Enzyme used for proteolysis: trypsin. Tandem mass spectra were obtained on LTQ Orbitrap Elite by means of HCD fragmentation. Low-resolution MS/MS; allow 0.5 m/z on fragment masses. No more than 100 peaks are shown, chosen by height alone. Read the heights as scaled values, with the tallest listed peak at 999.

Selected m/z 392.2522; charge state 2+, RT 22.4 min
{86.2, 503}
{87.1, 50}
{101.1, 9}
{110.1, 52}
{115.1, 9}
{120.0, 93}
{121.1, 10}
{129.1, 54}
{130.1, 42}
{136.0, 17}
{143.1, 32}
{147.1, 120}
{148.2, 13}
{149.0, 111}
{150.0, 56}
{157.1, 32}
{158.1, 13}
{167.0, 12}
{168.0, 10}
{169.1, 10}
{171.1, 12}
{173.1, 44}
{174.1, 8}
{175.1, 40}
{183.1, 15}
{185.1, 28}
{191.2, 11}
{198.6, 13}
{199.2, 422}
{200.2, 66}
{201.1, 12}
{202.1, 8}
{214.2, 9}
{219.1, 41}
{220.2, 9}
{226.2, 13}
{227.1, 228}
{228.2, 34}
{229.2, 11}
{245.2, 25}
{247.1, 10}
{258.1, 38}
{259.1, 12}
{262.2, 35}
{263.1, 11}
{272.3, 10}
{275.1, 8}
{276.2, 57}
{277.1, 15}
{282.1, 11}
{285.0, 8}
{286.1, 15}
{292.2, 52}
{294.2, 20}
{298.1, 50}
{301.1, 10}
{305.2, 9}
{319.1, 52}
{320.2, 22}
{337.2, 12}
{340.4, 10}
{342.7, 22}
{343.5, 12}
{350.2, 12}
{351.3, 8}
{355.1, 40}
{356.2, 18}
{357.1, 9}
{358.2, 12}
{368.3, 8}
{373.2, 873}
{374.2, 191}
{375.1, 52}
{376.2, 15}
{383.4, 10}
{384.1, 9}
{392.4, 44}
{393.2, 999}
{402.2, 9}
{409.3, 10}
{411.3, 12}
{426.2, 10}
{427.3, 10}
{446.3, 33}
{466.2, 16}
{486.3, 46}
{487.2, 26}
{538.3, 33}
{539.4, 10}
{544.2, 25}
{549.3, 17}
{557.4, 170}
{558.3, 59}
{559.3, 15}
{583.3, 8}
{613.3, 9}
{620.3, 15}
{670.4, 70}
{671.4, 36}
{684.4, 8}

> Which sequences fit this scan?
LLAIPEK
P(correct): 99%
Next best: none close

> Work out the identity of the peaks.
ion	m/z
y3	373.2
a2	199.2
b2	227.1
y3 isotope	374.2
y5	557.4
y1	147.1
y6	670.4
y5 isotope	558.3
y2	276.2
y1-H2O	129.1
b3	298.1
y4	486.3
y2-H2O	258.1
y6 isotope	671.4

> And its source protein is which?
Tetratricopeptide TPR_2 (Ccel_1448, B8I1X6, Ruminiclostridium cellulolyticum), residues 262 to 268.